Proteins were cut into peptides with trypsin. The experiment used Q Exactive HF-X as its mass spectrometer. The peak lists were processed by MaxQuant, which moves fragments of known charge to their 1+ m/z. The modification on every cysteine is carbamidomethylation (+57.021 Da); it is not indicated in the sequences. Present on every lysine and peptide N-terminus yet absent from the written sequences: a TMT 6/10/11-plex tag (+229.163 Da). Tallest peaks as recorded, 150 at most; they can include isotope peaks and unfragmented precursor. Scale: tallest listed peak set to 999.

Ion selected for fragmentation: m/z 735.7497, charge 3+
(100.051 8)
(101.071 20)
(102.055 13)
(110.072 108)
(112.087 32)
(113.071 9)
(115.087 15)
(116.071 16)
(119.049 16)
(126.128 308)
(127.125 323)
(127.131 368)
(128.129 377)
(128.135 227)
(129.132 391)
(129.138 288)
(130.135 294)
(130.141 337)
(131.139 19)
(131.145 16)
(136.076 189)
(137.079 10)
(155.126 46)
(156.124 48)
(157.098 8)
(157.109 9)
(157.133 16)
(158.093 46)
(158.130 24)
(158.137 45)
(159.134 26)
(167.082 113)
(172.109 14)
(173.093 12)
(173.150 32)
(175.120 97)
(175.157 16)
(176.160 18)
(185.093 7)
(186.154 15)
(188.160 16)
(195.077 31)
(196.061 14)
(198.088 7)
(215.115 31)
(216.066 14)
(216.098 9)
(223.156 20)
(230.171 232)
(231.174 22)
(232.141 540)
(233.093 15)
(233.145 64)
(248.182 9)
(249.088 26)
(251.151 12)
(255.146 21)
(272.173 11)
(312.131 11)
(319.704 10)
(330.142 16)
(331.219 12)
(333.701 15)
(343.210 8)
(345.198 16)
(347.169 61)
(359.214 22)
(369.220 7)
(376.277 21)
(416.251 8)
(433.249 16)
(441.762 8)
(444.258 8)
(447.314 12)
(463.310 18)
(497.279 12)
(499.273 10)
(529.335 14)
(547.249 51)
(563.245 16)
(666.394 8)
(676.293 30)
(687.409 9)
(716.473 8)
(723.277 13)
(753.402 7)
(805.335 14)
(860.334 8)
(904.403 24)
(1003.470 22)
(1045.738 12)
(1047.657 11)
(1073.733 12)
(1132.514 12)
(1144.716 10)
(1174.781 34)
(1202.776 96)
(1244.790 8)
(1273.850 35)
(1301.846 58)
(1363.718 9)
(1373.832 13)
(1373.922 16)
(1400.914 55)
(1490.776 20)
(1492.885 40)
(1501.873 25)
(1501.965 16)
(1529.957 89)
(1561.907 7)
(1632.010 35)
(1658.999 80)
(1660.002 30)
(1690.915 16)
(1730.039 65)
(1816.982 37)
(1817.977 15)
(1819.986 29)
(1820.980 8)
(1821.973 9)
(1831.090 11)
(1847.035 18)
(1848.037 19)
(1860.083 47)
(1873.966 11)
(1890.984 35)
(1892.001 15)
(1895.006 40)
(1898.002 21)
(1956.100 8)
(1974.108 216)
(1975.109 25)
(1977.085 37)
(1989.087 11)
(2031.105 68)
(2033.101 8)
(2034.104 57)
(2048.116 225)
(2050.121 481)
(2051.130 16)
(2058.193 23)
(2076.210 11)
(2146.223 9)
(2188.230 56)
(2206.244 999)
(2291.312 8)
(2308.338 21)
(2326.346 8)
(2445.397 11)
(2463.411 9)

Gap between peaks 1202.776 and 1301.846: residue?
The residue mass of valine (V) is 99.068, which matches the gap of 99.070.

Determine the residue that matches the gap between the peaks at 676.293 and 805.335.
The residue mass of glutamate (E) is 129.043, which matches the gap of 129.042.

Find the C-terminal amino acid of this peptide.
Arginine, symbol R.

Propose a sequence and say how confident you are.
EKKEVVEEAEN[Deamidated]GR
Probability: 0.99

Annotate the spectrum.
ion	m/z
y2	232.141
reporter ion	129.132
reporter ion	128.129
reporter ion	127.131
reporter ion	130.141
reporter ion	127.125
reporter ion	126.128
reporter ion	130.135
reporter ion	129.138
tag ion	230.171
reporter ion	128.135
b11	1974.108
y1	175.120
b4	1202.776
b7	1529.957
b8	1658.999
b9	1730.039
y2 M+1	233.145
y3	347.169
b5	1301.846
b6	1400.914
y5	547.249
y1-NH3	158.093
a5	1273.850
a4	1174.781
R-NH3 immonium	112.087
y2-NH3	215.115
b8 M+1	1660.002
y6	676.293
b11 M+1	1975.109
y8	904.403
y9	1003.470
b1	359.214
tag ion M+1	231.174
reporter ion	131.139
y12 M+1	1848.037
y12	1847.035
reporter ion	131.145
a7	1501.965
y3-NH3	330.142
y7	805.335
E immonium	102.055
b3	1073.733
y10	1132.514
a1	331.219
a3	1045.738
y1-H2O	157.109
b2	716.473
b11-H2O	1956.100

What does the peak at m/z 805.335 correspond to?
The m/z 805.335 peak is y7, meaning the last 7 residues (EEAENGR), charge 1+.